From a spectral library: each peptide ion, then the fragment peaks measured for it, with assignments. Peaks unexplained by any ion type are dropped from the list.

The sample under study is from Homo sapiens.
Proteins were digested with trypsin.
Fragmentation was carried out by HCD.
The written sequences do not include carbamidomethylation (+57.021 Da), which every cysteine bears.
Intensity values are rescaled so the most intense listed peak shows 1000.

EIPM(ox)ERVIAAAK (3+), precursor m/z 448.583
* 102.055 -> 106 a1
* 129.102 -> 410 y1-H2O
* 130.086 -> 282 y1-NH3
* 147.113 -> 338 y1
* 215.139 -> 885 a2
* 218.149 -> 164 y2
* 225.123 -> 89 b2-H2O
* 289.188 -> 36 y3
* 360.223 -> 85 y4
* 367.874 -> 617 y10+++
* 429.262 -> 72 y8++
* 470.780 -> 126 y9-CH4SO++
* 502.780 -> 148 y9++
* 519.308 -> 800 y10-CH4SO++
* 551.307 -> 1000 y10++
Reliability: 0.99